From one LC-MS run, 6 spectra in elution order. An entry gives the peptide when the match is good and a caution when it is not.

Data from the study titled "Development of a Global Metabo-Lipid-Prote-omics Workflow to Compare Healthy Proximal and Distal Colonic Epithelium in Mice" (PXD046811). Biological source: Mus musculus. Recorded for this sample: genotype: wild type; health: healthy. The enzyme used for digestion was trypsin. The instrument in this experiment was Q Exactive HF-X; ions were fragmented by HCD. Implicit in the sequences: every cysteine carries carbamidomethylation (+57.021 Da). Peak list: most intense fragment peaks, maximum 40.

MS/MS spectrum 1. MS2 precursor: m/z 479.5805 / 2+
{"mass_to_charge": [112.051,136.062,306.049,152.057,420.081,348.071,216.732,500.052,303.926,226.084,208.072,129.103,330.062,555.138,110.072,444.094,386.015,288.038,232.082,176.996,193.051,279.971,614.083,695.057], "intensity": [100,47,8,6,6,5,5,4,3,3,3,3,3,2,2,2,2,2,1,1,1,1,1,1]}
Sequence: not identified

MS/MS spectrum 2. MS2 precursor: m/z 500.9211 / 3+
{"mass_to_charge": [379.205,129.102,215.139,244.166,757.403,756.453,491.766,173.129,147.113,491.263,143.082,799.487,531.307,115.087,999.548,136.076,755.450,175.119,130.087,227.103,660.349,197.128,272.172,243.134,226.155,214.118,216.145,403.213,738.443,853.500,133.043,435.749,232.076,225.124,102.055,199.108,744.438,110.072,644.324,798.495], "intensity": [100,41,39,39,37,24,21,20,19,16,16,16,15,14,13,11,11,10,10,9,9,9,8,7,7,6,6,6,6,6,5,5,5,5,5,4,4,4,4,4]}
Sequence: no reliable match

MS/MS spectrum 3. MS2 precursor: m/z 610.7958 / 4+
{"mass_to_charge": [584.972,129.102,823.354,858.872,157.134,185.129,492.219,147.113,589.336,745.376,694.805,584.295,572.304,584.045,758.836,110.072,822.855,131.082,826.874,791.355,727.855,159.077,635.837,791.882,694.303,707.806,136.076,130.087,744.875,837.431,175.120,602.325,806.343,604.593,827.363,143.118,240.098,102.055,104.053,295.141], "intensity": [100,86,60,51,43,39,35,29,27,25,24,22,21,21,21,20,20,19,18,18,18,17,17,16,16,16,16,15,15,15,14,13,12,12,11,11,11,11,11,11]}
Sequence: unassigned

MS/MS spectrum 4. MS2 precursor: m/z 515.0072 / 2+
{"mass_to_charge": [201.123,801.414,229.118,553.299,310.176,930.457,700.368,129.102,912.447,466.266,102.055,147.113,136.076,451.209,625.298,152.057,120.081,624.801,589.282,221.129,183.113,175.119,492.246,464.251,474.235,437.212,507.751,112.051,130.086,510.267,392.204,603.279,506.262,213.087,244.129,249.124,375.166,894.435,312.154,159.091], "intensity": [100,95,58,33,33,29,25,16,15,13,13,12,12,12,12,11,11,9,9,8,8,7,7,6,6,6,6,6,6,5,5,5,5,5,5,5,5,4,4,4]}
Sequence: no confident match
Part of the spectrum fits: VETFSGVYK/2 at m/z 515.27, with 147.113 [y1] | 229.118 [b2] | 310.176 [y2] | 466.266 [y4] | 553.299 [y5] | 700.368 [y6] | 801.414 [y7] | 930.457 [y8]

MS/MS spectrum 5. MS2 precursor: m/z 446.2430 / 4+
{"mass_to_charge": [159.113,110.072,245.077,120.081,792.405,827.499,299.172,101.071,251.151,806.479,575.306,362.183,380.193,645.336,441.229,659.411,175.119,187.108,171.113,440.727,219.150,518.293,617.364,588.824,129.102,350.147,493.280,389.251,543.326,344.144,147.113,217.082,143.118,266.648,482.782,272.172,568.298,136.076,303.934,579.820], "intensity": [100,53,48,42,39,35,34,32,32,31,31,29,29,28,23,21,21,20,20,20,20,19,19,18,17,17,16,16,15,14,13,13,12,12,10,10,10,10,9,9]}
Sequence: unidentified
Part of the spectrum fits: HLEINPDHPIVETLR/4 at m/z 446.49, with 175.119 [y1] | 251.151 [b2] | 380.193 [b3] | 389.251 [y3] | 493.280 [b4] | 518.293 [y4] | 617.364 [y5] | 827.499 [y7]

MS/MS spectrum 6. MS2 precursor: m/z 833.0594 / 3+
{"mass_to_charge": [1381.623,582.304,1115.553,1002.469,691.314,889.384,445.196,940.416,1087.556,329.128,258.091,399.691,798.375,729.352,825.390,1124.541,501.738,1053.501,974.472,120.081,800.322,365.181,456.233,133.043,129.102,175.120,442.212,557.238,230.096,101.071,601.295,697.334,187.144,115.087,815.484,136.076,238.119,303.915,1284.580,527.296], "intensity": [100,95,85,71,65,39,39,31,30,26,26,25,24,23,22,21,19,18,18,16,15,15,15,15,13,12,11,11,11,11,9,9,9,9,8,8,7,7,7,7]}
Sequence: no reliable match